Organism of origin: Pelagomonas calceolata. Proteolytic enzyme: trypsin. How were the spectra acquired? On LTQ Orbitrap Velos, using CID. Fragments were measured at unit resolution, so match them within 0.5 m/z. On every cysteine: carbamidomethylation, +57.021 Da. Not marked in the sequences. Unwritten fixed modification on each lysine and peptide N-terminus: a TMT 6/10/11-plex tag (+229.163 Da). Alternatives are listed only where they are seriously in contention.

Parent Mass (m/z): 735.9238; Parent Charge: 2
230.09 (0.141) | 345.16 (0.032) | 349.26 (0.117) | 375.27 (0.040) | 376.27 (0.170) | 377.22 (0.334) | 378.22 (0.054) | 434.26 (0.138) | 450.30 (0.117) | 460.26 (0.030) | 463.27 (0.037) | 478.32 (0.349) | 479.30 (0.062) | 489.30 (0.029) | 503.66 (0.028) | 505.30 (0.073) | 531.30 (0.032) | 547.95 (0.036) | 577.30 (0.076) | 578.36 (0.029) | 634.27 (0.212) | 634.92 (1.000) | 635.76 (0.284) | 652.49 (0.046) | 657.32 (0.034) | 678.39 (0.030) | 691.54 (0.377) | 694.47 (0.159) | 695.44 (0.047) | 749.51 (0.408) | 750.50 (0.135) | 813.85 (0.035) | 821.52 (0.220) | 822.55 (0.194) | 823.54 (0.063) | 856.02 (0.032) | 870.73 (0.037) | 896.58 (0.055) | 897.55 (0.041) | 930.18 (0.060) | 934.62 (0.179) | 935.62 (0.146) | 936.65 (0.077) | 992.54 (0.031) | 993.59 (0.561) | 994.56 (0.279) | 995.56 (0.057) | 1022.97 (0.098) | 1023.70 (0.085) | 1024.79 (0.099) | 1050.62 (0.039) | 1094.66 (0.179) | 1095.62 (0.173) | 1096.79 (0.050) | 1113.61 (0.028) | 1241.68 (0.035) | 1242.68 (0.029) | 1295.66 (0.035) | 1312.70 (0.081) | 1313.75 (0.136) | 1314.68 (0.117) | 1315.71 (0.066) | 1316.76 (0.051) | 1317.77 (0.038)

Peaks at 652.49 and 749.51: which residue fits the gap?
The step is 97.02; proline (P) has residue mass 97.05 and matches it.

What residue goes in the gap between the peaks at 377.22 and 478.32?
The gap is 101.10, which matches threonine (T), residue mass 101.05.

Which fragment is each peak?
a1: 349.26
y4++: 375.27
y1: 376.27
b1: 377.22
b1 iso1: 378.22
a2: 450.30
b2-H2O: 460.26
b2: 478.32
b2 iso1: 479.30
y2: 505.30
y7++: 547.95
y3: 652.49
a4: 694.47
y4: 749.51
y4 iso1: 750.50
y5: 896.58
y6: 993.59
y6 iso1: 994.56
y7: 1094.66
b7: 1095.62
b7 iso1: 1096.79

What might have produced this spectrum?
FTPFPFEK, probability 0.99

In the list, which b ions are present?
b1, b2 and b7.